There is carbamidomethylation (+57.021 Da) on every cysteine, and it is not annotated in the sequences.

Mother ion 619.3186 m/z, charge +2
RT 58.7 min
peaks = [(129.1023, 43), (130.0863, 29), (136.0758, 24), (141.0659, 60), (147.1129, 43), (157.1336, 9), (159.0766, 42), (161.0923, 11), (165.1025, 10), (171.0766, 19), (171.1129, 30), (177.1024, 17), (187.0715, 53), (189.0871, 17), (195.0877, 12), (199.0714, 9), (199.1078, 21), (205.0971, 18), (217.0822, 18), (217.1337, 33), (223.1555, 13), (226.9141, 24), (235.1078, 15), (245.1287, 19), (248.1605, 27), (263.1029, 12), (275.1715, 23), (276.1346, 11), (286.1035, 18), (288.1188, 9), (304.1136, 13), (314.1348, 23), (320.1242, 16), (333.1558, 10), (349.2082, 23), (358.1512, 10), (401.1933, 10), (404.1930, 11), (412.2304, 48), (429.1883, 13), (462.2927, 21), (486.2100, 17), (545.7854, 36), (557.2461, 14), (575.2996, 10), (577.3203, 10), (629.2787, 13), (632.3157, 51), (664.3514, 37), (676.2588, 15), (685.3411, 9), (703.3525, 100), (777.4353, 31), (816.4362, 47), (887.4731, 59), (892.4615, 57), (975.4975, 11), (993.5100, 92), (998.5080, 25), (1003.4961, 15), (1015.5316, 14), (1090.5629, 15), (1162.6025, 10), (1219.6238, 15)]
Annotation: 129.1023 [y(1)-H2O+], 130.0863 [y(1)-NH3+], 147.1129 [y(1)+], 217.1337 [a(2)+], 245.1287 [b(2)+], 248.1605 [y(2)+], 314.1348 [int(PTD)], 349.2082 [y(3)+], 462.2927 [y(4)+], 545.7854 [y(10)++], 577.3203 [y(5)+], 629.2787 [int(PTDLSD)], 664.3514 [y(6)+], 777.4353 [y(7)+], 892.4615 [y(8)+], 975.4975 [y(9)-H2O+], 993.5100 [y(9)+], 1090.5629 [y(10)+]
Putative IDs:
#1 FPTDLSDLTTK (confidence 99%)
Modifications: none; Explained intensity: 35%; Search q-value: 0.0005; Protein match: Complexin (cpx, Q95PA1); Residues: 120-130; Precursor neutral mass: 1236.623 Da; Residues the ladder does not order: none

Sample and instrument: The sample originates from Doryteuthis pealeii. The sample was digested using trypsin. The fragmentation method was HCD, and the measurements were made on Orbitrap Exploris 480.